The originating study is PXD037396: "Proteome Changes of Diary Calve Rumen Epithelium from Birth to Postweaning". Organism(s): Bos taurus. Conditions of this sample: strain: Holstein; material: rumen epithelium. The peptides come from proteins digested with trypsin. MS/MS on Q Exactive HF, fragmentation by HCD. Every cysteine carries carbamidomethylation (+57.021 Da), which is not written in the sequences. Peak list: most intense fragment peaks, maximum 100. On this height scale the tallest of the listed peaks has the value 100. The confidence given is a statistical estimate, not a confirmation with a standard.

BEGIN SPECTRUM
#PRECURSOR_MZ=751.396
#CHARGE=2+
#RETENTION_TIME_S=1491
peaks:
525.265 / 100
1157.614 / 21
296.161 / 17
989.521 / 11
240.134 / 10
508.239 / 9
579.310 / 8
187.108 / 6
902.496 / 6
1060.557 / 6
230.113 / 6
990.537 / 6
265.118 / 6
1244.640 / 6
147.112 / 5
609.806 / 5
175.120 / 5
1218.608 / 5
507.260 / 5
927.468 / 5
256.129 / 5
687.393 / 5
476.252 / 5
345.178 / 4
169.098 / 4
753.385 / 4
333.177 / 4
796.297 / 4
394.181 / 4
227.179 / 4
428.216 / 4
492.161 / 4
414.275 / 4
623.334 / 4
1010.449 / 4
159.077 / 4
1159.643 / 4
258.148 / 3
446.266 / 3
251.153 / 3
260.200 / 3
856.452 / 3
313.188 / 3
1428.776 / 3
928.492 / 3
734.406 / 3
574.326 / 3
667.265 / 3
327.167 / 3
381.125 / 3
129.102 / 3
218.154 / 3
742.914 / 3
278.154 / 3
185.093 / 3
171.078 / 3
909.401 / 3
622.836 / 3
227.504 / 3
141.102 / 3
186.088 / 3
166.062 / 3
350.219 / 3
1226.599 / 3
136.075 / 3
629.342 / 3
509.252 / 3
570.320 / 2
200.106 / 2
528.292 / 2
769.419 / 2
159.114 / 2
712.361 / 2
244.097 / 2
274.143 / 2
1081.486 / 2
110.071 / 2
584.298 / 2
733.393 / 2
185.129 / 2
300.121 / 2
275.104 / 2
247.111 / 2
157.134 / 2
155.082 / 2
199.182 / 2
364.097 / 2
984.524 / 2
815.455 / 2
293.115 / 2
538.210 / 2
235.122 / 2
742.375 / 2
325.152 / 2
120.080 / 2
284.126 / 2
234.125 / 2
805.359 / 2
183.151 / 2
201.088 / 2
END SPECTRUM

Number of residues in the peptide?
Its length is 15 residues.

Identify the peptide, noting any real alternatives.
{"ASVSPASSQLQLGEK": "secure"}

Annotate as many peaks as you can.
y11: 1157.614
y9: 989.521
b3-H2O: 240.134
y11++: 579.310
y8: 902.496
y10: 1060.557
y12: 1244.640
y1: 147.112
internal-SPA: 256.129
y6: 687.393
b4: 345.178
y3: 333.177
internal-QLGE: 428.216
y12++ iso1: 623.334
b2: 159.077
b3: 258.148
y4: 446.266
b10: 928.492
y5: 574.326
b4-H2O: 327.167
y1-H2O: 129.102
y12++: 622.836
y7: 815.455

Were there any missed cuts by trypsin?
It has none.

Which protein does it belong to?
Protein 4.1 (EPB41, A0A3Q1LTG0), residues 788 to 802.

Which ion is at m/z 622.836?
m/z 622.836 represents y12++, namely the last 12 residues (SPASSQLQLGEK), charge 2+.

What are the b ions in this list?
b2, b3, b4 and b10.